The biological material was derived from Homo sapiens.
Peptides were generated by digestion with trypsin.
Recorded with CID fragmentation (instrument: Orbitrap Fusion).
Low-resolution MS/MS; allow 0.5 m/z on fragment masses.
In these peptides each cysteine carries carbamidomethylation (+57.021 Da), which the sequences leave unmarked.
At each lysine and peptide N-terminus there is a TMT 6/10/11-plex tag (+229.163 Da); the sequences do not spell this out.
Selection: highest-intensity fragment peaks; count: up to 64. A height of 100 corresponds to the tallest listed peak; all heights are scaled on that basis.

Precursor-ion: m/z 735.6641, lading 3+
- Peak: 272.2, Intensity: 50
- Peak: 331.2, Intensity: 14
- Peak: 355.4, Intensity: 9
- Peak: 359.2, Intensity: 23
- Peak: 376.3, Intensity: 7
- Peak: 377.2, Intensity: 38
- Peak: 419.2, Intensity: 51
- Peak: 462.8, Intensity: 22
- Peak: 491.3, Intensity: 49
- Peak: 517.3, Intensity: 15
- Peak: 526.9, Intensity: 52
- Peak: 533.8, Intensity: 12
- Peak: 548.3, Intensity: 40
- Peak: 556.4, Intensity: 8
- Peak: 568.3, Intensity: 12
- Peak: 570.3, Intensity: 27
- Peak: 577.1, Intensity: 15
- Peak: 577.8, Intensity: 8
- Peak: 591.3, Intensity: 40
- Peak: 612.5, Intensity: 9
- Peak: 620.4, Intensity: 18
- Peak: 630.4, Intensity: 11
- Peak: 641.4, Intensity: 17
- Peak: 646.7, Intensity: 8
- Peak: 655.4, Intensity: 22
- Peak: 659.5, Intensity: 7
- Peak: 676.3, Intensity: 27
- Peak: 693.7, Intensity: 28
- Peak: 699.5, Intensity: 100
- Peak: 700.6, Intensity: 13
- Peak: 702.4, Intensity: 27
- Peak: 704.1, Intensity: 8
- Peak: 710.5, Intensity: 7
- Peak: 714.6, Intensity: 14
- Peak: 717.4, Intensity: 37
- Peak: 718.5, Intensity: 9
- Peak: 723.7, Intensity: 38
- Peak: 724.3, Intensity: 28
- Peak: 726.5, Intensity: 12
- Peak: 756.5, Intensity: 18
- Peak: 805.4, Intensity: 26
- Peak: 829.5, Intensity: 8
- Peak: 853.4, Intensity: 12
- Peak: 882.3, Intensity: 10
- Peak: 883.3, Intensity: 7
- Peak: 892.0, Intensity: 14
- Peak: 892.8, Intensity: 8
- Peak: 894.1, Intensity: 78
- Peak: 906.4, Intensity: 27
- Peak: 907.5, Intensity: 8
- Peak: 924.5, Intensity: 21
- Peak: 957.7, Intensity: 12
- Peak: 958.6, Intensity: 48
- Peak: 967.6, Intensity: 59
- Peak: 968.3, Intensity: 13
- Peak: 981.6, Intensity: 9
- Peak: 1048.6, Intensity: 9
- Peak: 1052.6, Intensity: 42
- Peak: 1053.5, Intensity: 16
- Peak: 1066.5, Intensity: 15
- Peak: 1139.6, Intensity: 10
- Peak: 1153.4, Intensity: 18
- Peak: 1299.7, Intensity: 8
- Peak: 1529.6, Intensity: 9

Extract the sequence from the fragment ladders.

For precursor m/z 735.6641 and charge 3+: neutral mass 2203.970 Da.

y-ion series, C-terminus onward, starting at 19.018 (water plus a proton):
y2 272.2: +253.2 = a gap that may be P + R (this step gives no order)
y3 419.2: +147.0 = possibly F, or M(+15.99)
y4 548.3: +129.1 = E
y5 676.3: +128.0 = Q
y6 805.4: +129.1 = E
y7 906.4: +101.0 = T
y8 1066.5: +160.1 = C(+57.02)
y9 1153.4: +86.9 = S
Last y ion to whole peptide (MH+): 1051.6 = an unread stretch

b ions in order from the N-terminus, measured from a proton (1.007):
b1 331.2: +330.2 = T with the terminal +229.16
b3 591.3: +260.1 = a gap that may be E + M, or F + L/I, or L/I + M(+15.99), or P + Y (this step gives no order)
b5 853.4: +262.1 = a gap that may be D + F, or D + M(+15.99), or M + M, or V + Y (this step gives no order)
b6 924.5: +71.1 = A
b7 981.6: +57.1 = G
b8 1052.6: +71.0 = A
b9 1139.6: +87.0 = S
b10 1299.7: +160.1 = C(+57.02)
b12 1529.6: +229.9 = a gap that may be D + D, or E + T, or M + V (this step gives no order)

Result: T(260.1 Da)(262.1 Da)AGASCTEQE(147.0 Da)(253.2 Da), incomplete where a mass is shown.

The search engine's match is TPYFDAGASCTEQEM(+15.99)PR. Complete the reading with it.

- PY: calculated 260.116, observed 260.1
- FD: calculated 262.095, observed 262.1
- M(+15.99): calculated 147.035, observed 147.0
- PR: calculated 253.154, observed 253.2
Whole peptide: calculated 2203.972 Da, measured 2203.970.

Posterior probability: 99%
Ion assignments:
272.2	y2
331.2	b1
419.2	y3
462.8	b6²⁺
491.3	b7²⁺
526.9	b8²⁺
533.8	y8²⁺
548.3	y4
568.3	y9-H2O²⁺
570.3	b9²⁺
577.1	y9²⁺
591.3	b3
641.4	y11²⁺ or b10-H2O²⁺
676.3	y5
710.5	a4
756.5	b12-H2O²⁺
805.4	y6
829.5	b13²⁺
853.4	b5
894.1	b14²⁺
906.4	y7
907.5	y7 iso1
924.5	b6
958.6	b15-H2O²⁺
967.6	b15²⁺
981.6	b7
1052.6	b8
1053.5	b8 iso1
1066.5	y8
1139.6	b9
1153.4	y9
1299.7	b10
1529.6	b12